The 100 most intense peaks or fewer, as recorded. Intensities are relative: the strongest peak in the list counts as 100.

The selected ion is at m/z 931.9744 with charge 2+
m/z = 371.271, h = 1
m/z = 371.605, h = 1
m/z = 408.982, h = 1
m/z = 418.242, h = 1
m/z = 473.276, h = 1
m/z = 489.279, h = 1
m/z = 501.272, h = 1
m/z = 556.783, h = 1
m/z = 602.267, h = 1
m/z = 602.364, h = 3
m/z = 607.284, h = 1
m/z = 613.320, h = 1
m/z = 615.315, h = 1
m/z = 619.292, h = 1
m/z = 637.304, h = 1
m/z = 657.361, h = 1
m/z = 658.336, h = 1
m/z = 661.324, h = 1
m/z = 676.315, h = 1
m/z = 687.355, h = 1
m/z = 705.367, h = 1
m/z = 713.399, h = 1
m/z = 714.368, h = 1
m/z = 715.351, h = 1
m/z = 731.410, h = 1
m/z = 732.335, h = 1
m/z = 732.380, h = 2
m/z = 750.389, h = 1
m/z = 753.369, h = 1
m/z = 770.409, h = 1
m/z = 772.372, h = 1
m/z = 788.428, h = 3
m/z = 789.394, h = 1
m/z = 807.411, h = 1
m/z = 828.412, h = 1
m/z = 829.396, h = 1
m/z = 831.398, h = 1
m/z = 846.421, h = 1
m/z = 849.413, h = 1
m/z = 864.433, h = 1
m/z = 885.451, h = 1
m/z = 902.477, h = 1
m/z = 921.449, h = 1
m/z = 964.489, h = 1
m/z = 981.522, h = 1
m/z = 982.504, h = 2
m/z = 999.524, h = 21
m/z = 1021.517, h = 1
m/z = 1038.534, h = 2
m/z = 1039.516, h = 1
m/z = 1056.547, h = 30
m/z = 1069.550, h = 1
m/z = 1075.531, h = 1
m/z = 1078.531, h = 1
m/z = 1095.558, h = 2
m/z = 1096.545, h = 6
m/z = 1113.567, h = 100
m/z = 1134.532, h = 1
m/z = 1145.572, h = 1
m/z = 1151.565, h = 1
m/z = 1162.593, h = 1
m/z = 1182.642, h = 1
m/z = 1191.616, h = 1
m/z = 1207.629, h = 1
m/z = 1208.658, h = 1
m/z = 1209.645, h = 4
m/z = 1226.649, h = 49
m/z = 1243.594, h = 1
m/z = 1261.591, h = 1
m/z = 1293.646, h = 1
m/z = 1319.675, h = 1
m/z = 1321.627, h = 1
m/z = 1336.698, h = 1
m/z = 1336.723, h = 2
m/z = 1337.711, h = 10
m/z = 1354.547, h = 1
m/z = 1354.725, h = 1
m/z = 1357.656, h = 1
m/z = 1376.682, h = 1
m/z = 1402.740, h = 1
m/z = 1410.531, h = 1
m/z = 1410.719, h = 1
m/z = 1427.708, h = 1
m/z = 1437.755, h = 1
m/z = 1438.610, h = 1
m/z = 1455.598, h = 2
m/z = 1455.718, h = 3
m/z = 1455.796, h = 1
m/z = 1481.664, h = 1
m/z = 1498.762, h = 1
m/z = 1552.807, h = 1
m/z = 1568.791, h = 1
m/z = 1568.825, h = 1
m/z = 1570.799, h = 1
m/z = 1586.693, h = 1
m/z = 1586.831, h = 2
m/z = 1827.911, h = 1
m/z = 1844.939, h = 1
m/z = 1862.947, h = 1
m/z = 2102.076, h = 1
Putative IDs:
1. YIMTQLGGPNGELAAATR - 90%
Modifications: none; Monoisotopic mass: 1861.9356 Da; Precursor mass error: -0.7 ppm; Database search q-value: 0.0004; Source protein: Spore-coat protein, manganese catalase (cotCB, Q189E4); Location: 24-41; Taxon: Clostridioides difficile; Measured neutral mass: 1861.934 Da
Matched peaks: 418.242: y4+; 489.279: y5+; 602.364: y6+; 619.292: b5-H2O+; 637.304: b5+; 713.399: y7-H2O+; 731.410: y7+; 732.380: b6-H2O+; 750.389: b6+; 788.428: y8+; 789.394: b7-H2O+; 807.411: b7+; 846.421: b8-H2O+; 864.433: b8+; 885.451: y9-NH3+; 902.477: y9+; 981.522: y10-H2O+; 982.504: y10-NH3+; 999.524: y10+; 1038.534: y11-H2O+; 1039.516: y11-NH3+; 1056.547: y11+; 1075.531: b10+; 1095.558: y12-H2O+; 1096.545: y12-NH3+; 1113.567: y12+; 1226.649: y13+; 1261.591: b12+; 1336.698: y14-H2O+; 1357.656: b13-NH3+; 1427.708: b14-H2O+; 1437.755: y15-H2O+; 1568.791: y16-H2O+; 1862.947: precursor+

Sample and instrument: The sample under study is from Clostridioides difficile 630. Experimental condition: strain: 630; method: 15N metabolic labelling; ZIC-HILIC fractionation; nanoLC FT-ICR MS/MS. For digestion, trypsin was used.